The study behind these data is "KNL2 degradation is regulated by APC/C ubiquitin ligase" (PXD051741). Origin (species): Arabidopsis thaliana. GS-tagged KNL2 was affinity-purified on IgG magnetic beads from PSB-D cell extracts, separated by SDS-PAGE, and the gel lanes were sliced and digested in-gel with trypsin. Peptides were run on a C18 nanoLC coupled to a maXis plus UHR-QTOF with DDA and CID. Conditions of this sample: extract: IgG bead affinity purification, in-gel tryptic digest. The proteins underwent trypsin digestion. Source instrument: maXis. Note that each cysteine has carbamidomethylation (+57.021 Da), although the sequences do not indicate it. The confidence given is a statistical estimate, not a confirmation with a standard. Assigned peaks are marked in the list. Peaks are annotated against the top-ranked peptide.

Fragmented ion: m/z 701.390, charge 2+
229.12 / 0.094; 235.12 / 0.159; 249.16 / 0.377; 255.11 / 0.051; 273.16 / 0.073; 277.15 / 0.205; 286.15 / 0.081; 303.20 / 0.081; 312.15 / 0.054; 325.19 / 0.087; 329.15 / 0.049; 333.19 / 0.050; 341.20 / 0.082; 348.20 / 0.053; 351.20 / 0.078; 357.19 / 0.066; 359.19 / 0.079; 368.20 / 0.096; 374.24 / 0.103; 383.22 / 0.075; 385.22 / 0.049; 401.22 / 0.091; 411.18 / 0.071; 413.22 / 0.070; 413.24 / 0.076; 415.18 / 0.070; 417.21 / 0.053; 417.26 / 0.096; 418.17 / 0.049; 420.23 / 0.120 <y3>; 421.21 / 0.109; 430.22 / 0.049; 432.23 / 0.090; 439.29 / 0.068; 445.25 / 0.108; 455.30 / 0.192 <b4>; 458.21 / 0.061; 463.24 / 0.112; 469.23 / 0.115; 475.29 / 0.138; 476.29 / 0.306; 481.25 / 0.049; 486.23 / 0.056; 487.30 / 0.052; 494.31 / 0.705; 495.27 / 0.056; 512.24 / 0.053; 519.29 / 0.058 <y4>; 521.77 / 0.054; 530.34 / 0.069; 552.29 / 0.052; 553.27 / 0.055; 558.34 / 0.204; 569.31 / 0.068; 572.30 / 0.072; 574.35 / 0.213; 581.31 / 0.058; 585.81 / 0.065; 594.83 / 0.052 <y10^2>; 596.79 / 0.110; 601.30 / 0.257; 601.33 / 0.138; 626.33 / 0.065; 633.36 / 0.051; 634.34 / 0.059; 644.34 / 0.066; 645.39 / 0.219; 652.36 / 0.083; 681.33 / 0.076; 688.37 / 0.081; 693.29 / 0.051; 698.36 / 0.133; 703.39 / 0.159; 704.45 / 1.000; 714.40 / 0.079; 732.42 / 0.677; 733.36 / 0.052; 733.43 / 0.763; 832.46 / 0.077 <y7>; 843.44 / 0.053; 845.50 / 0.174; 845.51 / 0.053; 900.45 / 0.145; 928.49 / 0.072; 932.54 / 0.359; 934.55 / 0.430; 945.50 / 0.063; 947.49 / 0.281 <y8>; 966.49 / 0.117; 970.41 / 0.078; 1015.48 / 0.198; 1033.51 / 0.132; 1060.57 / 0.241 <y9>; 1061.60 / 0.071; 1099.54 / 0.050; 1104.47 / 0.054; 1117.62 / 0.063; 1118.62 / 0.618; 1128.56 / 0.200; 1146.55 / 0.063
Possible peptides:
1. VNKLDEALVCLK 0.90
Mods: only the fixed ones; Theoretical neutral mass: 1400.7697 Da; Intensity explained: 7%; Bonds covered: 6 of 11; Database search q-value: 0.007